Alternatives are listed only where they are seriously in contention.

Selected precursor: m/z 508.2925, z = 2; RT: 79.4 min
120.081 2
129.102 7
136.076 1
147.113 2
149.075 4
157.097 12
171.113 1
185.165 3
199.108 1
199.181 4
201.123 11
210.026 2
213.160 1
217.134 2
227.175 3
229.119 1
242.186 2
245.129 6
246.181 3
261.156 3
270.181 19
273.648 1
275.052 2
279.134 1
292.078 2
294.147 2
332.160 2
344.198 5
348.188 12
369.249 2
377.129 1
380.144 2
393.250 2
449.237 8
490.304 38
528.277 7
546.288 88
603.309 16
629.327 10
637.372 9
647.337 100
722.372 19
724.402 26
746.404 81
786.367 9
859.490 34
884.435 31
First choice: (+43.01)-LLVTPTSGGK, probability 0.90
Modified residues: carbamylation on the N-terminus
Elemental formula: C44H78N12O15
Theoretical neutral mass: 1014.5710 Da
Mass error: -0.5 ppm
Explained intensity: 68%
From protein: Collagen alpha-1(XIV) chain (COL14A1, Q05707)
Measured neutral mass: 1014.570 Da
Assignments:
ion	m/z
y7	647.337
y6	546.288
y8	746.404
y9	859.490
b2	270.181
y4	348.188
b1	157.097
VT internal	201.123
y7-H2O	629.327
y5	449.237
y6-H2O	528.277
a1	129.102
y3	261.156
LV-CO internal	185.165
b3	369.249
y1	147.113
a2	242.186
TP-CO internal	171.113
LV internal	213.160
y6^2	273.648
TP internal	199.108

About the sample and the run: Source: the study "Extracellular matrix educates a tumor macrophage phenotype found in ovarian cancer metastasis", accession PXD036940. Species sampled: Homo sapiens. Sample conditions: clinical group: ovarian cancer metastasis; extract: ECM enrichment, urea solubilization, trypsin digest. Protein cleavage by trypsin. The mass spectrometer was Q Exactive.